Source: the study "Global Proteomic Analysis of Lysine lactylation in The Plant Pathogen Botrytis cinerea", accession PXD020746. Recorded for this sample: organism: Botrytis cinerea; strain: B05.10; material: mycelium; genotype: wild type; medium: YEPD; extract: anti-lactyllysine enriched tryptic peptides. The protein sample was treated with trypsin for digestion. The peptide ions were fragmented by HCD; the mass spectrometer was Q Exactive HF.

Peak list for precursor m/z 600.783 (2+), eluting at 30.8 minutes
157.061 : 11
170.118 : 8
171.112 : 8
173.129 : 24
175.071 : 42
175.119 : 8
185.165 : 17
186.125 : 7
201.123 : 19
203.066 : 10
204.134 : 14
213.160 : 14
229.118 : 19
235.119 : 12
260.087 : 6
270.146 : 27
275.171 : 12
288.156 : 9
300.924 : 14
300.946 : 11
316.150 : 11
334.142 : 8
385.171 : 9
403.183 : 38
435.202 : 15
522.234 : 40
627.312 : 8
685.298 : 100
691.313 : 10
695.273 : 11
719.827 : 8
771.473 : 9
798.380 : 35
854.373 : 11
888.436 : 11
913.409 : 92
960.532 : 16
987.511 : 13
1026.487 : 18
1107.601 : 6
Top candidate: SSIDIYSC(+57.02)AGK
Probability: 0.99
Cleavages seen: 8 of 10
Precursor neutral mass: 1199.551 Da
Order taken from the database: G10-K11
Explained peaks:
  204.134 y2+
  275.171 y3+
  435.202 y4+
  522.234 y5+
  685.298 y6+
  798.380 y7+
  913.409 y8+
  1026.487 y9+
  175.071 b2+
  288.156 b3+
  403.183 b4+
  186.125 y2-H2O+
  157.061 b2-H2O+
  270.146 b3-H2O+
  385.171 b4-H2O+
  173.129 internal SI-CO
  201.123 internal SI
  229.118 internal ID
  316.150 internal SID